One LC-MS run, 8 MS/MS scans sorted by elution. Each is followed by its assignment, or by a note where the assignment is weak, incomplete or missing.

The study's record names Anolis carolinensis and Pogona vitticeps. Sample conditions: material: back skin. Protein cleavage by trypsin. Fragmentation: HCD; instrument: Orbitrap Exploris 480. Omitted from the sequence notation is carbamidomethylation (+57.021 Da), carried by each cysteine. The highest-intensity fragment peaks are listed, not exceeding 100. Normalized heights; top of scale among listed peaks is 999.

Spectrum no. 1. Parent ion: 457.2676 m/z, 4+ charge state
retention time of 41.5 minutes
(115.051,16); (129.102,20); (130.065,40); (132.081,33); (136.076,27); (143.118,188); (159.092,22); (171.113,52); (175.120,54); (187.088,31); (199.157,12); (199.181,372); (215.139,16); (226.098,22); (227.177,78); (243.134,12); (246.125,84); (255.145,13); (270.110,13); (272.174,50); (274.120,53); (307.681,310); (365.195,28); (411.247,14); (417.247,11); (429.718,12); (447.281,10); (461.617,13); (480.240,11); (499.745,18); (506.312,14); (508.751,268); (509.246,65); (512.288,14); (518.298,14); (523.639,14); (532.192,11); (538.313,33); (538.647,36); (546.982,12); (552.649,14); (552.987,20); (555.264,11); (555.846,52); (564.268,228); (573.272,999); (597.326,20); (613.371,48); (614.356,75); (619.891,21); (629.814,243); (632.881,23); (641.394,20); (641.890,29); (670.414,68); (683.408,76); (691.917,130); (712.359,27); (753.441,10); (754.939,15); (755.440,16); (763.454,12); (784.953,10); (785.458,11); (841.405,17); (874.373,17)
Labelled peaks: y1 (175.120); y3 (417.247); y5 (613.371); y8²⁺ (506.312); y9²⁺ (555.846); y10²⁺ (641.394); y11²⁺ (691.917); y11³⁺ (461.617); y12²⁺ (784.953); y12³⁺ (523.639); y13³⁺ (552.649); b2 (171.113); y10-NH3²⁺ (632.881); y11-NH3²⁺ (683.408); b13-NH3²⁺ (753.441); a2 (143.118); immonium W (159.092); y13³⁺ M+1 (552.987); y10²⁺ M+1 (641.890); y12²⁺ M+1 (785.458)
Matches:
  AVSWTK[Carbamyl]VNRKPVIER (85%)
  something unlisted (15%)
Cleavages seen: 9 of 14 | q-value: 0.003

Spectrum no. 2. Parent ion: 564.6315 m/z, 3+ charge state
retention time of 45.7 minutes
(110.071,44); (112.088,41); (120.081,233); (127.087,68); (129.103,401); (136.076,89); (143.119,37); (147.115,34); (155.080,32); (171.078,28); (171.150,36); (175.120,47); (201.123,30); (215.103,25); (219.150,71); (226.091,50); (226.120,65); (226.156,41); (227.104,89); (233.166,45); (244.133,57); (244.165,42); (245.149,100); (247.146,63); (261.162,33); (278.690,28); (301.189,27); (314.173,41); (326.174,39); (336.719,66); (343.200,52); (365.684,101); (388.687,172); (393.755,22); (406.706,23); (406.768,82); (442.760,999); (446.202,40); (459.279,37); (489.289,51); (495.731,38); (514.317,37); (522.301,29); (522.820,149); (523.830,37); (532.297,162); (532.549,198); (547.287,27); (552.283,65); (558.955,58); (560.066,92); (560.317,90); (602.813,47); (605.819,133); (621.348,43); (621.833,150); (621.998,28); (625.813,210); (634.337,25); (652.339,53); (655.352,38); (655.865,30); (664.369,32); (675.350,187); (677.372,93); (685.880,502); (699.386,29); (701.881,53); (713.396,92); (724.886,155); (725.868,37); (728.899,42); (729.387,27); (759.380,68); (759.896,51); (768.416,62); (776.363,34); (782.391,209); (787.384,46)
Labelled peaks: y1 (175.120); y4 (489.289); y4²⁺ (245.149); y7 (776.363); y7²⁺ (388.687); y8²⁺ (446.202); y9²⁺ (495.731); y10²⁺ (552.283); y11²⁺ (625.813); y12²⁺ (675.350); y13²⁺ (724.886); y14²⁺ (782.391); b2 (244.133); b3 (343.200); b14²⁺ (759.380); b2-H2O (226.120); b2-NH3 (227.104); b3-NH3 (326.174); p-NH3³⁺ (558.955); internal-DVV (314.173); immonium R-NH3 (112.088); immonium F (120.081)
Matches:
  KDVVFLVDGS[Formyl]DGTRR (85%)
  something unlisted (15%)
Cleavages seen: 10 of 14 | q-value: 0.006

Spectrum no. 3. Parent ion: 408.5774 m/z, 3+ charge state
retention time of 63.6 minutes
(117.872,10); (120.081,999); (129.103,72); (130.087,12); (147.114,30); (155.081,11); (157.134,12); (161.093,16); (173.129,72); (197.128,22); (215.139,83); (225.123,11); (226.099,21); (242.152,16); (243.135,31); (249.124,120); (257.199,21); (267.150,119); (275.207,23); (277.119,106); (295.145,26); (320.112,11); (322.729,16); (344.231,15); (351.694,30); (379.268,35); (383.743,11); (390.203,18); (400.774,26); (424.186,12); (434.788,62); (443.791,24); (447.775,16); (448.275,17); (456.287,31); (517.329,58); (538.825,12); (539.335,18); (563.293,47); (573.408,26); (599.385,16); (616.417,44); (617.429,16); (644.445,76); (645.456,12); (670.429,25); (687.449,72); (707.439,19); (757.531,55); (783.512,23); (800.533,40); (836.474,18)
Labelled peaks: y1 (147.114); y2 (275.207); y5 (616.417); y6 (687.449); y6²⁺ (344.231); y7 (800.533); y7²⁺ (400.774); y9²⁺ (538.825); b2 (295.145); b3 (424.186); y1-H2O (129.103); y1-NH3 (130.087); y2-H2O (257.199); y5-NH3 (599.385); y6-NH3 (670.429); y7-NH3 (783.512); y8-H2O²⁺ (456.287); a2 (267.150); internal-EL-CO (215.139); internal-EL-H2O (225.123); internal-LAG (242.152); internal-EL (243.135); internal-FE-CO (249.124); internal-FE (277.119); internal-FEL (390.203); immonium F (120.081)
Matches:
  FFELAGLK[Carbamyl]KK (80%)
  something unlisted (20%)

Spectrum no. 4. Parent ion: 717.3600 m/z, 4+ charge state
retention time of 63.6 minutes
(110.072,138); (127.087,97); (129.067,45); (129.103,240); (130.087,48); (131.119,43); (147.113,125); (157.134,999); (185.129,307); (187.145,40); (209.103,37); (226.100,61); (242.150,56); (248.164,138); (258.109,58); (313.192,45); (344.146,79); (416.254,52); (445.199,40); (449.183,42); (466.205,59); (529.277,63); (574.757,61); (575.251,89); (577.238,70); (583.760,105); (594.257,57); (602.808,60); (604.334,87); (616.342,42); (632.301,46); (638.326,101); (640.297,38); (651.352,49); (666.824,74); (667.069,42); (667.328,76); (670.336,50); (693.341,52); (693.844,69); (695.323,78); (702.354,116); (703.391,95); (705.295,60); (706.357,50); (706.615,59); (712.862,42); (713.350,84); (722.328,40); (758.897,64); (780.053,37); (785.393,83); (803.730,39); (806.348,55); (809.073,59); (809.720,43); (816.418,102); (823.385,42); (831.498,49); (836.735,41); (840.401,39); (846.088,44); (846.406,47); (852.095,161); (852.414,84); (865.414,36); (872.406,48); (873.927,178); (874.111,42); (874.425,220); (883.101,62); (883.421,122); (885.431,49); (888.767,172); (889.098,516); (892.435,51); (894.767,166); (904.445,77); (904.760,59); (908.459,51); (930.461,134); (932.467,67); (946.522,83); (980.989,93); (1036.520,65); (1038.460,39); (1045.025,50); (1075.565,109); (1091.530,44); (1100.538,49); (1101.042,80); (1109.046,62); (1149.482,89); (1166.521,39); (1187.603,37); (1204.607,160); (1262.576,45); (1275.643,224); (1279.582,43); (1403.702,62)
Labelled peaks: y1 (147.113); y2 (248.164); y5 (604.334); y6 (703.391); y7 (831.498); y7²⁺ (416.254); y8 (946.522); y9 (1075.565); y10 (1204.607); y10²⁺ (602.808); y11 (1275.643); y11²⁺ (638.326); y12 (1403.702); y12²⁺ (702.354); y13²⁺ (758.897); y14²⁺ (816.418); y15²⁺ (873.927); y16²⁺ (930.461); y17²⁺ (980.989); y18²⁺ (1045.025); y19²⁺ (1109.046); y20³⁺ (785.393); y21³⁺ (809.073); y22³⁺ (852.095); y23³⁺ (894.767); y24³⁺ (932.467); b2 (185.129); b3 (313.192); y1-H2O (129.103); y1-NH3 (130.087); y9-H2O²⁺ (529.277); y12-H2O²⁺ (693.341); y12-NH3²⁺ (693.844); y15-NH3²⁺ (865.414); y18-NH3²⁺ (1036.520); y19-NH3²⁺ (1100.538); b12-H2O²⁺ (666.824); b15-NH3²⁺ (823.385); a2 (157.134); p-H2O⁴⁺ (712.862); internal-AH (209.103); internal-LQ (242.150); internal-QE (258.109); internal-LDD (344.146); internal-QEAH (466.205); immonium H (110.072); b12-H2O²⁺ M+1 (667.328); y15²⁺ M+1 (874.425); y19-NH3²⁺ M+1 (1101.042)
Matches:
  ALQEAHQQTLDDLQAEEDKVNT[Formyl]LTK (80%)
  something unlisted (20%)

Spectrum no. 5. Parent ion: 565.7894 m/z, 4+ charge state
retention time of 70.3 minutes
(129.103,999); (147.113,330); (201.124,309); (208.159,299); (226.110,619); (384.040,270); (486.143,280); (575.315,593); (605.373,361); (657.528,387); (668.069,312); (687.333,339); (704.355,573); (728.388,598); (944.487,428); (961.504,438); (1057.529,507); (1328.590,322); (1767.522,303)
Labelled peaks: y1 (147.113); y4 (575.315); y5 (704.355); y8 (961.504); b6 (728.388); b9 (1057.529); y1-H2O (129.103); y5-NH3 (687.333); y8-NH3 (944.487); internal-SL (201.124)
Matches:
  TKLEQQVDDLEGSLEQEK[Carbamyl]K (40%)
  something unlisted (60%)

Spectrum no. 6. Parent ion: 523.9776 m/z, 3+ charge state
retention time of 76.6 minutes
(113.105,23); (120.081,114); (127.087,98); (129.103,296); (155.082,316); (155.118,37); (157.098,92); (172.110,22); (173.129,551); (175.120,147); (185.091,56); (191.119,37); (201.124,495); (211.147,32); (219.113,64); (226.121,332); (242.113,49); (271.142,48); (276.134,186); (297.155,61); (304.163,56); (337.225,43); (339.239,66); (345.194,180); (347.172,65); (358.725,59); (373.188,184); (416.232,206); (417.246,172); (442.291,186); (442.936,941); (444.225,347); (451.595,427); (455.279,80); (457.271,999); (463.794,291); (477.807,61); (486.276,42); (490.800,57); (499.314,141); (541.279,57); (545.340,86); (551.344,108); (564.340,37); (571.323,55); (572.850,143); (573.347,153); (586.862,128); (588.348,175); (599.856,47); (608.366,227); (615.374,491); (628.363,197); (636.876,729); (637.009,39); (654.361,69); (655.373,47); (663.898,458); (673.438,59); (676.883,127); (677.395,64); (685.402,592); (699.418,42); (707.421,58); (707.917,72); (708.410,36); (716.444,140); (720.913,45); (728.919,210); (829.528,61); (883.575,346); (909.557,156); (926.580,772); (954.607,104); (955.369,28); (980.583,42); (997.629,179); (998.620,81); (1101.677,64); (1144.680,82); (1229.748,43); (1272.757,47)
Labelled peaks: y1 (175.120); y2 (304.163); y3 (417.246); y4 (588.348); y5 (716.444); y5²⁺ (358.725); y6 (829.528); y7 (926.580); y7²⁺ (463.794); y8²⁺ (499.314); y9 (1144.680); y9²⁺ (572.850); y10²⁺ (608.366); y11 (1272.757); y11²⁺ (636.876); y12²⁺ (685.402); y12³⁺ (457.271); y13²⁺ (728.919); b2 (201.124); y4-NH3 (571.323); y5-NH3 (699.418); y7-NH3 (909.557); y7-NH3²⁺ (455.279); y8-NH3 (980.583); y8-NH3²⁺ (490.800); y10-NH3²⁺ (599.856); y11-NH3²⁺ (628.363); a2 (173.129); internal-PG-CO (127.087); internal-PG (155.082); internal-SP-CO (157.098); internal-SP (185.091); internal-AF-CO (191.119); internal-PL (211.147); internal-AF (219.113); internal-PGA (226.121); internal-SPG (242.113); internal-GAF (276.134); internal-PLK (339.239); internal-GAFA (347.172); internal-PGAF (373.188); internal-PGAFA (444.225); internal-PGAFAP (541.279); immonium F (120.081); y9²⁺ M+1 (573.347)
Matches:
  ISPGAFAPLKK[Carbamyl]LER (85%)
  something unlisted (15%)
Cleavages seen: 13 of 13 | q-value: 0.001

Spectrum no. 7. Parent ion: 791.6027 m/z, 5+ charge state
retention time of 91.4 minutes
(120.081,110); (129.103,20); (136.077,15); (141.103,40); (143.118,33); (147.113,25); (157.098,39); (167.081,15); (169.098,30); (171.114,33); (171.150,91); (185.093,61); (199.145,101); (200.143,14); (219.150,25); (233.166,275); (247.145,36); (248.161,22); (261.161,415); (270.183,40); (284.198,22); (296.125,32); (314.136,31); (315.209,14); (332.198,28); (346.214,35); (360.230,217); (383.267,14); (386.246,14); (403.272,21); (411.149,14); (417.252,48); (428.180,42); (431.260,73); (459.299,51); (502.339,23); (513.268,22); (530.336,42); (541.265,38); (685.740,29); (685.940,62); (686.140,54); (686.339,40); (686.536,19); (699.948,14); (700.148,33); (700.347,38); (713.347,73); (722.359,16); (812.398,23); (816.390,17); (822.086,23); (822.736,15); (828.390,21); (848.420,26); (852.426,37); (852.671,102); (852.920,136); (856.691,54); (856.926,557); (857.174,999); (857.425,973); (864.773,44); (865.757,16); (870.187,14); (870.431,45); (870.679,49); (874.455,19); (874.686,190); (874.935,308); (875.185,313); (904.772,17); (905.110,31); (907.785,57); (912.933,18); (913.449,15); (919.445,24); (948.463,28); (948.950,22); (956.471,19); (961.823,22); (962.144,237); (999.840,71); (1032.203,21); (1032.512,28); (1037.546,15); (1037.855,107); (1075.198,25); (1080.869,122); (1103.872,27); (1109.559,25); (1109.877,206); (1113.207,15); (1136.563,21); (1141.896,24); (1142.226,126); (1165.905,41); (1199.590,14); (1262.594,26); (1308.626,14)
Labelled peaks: y1 (147.113); y2 (248.161); y6 (713.347); y7 (828.390); y13²⁺ (812.398); y15²⁺ (912.933); y16²⁺ (948.463); y21³⁺ (822.086); y22³⁺ (864.773); y23³⁺ (907.785); y24³⁺ (962.144); y25³⁺ (999.840); y26³⁺ (1037.855); y27³⁺ (1080.869); y28³⁺ (1109.877); y29³⁺ (1142.226); y30³⁺ (1165.905); b2 (261.161); b3 (360.230); b4 (459.299); b5 (530.336); y1-H2O (129.103); y11-H2O²⁺ (686.339); a2 (233.166); a5 (502.339); internal-VVA (270.183); internal-PSE-H2O (296.125); internal-PSE (314.136); internal-FVV (346.214); internal-FVVA (417.252); internal-PSEN (428.180); internal-PSENI (541.265); immonium F (120.081); immonium Y (136.077)
Matches:
  LFVVAPSENIYEQGLREIANSPHELYRN[Deamidated]NYSTTK (75%)
  LFVVAPSENIYEQGLREIANSPHELYRNN[Deamidated]YSTTK (15%)

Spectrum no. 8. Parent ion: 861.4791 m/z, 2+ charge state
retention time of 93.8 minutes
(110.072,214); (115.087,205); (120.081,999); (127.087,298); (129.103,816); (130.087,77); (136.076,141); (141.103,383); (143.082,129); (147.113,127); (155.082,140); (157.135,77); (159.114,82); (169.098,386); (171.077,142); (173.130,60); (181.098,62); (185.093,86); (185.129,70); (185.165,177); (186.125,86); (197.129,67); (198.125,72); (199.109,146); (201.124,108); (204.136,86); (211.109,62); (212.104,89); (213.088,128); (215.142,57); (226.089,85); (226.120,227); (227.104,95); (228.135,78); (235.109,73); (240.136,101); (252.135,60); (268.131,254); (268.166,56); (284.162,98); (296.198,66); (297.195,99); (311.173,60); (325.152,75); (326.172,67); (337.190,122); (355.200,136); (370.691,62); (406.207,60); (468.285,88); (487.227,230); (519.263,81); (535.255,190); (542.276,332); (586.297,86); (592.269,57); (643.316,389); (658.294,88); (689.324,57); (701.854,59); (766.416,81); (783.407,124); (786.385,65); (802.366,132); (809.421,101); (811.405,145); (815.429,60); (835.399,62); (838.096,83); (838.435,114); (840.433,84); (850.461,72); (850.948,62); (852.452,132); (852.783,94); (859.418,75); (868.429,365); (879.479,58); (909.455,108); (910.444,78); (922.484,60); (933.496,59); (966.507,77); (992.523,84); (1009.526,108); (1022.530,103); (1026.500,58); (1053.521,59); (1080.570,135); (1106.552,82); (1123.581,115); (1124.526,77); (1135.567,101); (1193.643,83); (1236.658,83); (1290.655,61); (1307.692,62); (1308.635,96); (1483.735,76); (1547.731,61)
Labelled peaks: y1 (147.113); y2 (204.136); y7 (809.421); y8 (922.484); y9 (1009.526); y10 (1123.581); y11 (1236.658); y12 (1307.692); b2 (201.124); y1-H2O (129.103); y1-NH3 (130.087); y2-H2O (186.125); y9-NH3 (992.523); y10-NH3 (1106.552); y12-NH3 (1290.655); b3-H2O (296.198); b5-H2O (468.285); a2 (173.130); immonium F (120.081)
Matches:
  LSITALNSLTGEFK[Carbamyl]GK (60%)
  something unlisted (40%)